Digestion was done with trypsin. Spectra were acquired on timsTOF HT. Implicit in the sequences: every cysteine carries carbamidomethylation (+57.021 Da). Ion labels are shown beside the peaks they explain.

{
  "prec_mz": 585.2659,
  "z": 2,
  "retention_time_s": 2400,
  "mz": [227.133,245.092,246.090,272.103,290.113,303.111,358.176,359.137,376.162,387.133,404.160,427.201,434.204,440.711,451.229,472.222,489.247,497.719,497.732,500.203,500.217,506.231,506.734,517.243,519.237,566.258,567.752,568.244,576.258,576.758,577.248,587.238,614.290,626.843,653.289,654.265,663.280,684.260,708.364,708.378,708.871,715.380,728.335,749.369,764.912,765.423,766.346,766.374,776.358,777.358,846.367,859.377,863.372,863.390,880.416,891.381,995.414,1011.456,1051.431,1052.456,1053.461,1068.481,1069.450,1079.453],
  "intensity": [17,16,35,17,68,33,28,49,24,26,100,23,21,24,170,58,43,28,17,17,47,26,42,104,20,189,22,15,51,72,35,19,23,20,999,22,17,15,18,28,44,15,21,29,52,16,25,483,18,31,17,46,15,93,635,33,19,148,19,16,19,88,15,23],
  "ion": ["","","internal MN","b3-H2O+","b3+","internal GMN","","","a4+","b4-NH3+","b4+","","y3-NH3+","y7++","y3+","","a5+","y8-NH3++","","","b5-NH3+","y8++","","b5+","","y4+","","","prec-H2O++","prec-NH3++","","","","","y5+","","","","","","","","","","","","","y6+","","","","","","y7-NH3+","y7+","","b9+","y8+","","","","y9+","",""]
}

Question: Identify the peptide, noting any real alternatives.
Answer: TGMNLSDFER
Certainty: 99%